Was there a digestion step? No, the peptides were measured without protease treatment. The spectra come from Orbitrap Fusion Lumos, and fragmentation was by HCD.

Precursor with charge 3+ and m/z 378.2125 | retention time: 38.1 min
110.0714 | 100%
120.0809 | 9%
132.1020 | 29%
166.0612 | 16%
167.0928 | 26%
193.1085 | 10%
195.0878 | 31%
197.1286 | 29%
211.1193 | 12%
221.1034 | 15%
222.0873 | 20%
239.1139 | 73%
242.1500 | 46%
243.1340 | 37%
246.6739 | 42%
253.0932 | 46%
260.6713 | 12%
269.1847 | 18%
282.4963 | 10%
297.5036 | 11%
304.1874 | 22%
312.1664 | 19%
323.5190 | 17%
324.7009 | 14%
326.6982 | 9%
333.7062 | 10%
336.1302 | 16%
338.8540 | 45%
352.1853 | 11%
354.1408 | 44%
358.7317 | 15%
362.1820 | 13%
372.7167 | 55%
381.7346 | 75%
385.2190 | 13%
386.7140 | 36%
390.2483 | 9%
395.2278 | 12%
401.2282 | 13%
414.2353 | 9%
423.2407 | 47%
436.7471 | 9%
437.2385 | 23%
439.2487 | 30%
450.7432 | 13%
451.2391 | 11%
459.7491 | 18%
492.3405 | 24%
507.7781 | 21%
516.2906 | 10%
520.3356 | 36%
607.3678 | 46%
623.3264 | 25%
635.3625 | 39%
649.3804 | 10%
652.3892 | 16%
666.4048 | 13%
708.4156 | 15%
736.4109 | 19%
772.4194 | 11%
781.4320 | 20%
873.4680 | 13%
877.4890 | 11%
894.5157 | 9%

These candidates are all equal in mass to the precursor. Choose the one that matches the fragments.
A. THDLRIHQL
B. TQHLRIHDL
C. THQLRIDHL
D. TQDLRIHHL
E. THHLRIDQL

(A)

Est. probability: 0.99
Labelled peaks:
| m/z | ion |
|---|---|
| 110.0714 | Imm-H |
| 381.7346 | y6-NH3++ |
| 239.1139 | b2 |
| 242.1500 | y2-H2O |
| 253.0932 | int. HD |
| 354.1408 | b3 |
| 243.1340 | y2-NH3 |
| 520.3356 | int. LRIH |
| 439.2487 | y7-NH3++ |
| 132.1020 | y1 |
| 623.3264 | b5 |
| 437.2385 | b7++ |
| 507.7781 | y8-NH3++ |
| 312.1664 | b5++ |
| 736.4109 | b6 |
| 336.1302 | b3-H2O |
| 708.4156 | a6 |
| 221.1034 | b2-H2O |
| 385.2190 | int. DLR |
| 666.4048 | y5 |
| 873.4680 | b7 |
| 211.1193 | a2 |
| 877.4890 | y7-NH3 |
| 516.2906 | y8++ |
| 333.7062 | y5++ |
| 649.3804 | y5-NH3 |
| 894.5157 | y7 |
| 390.2483 | y6++ |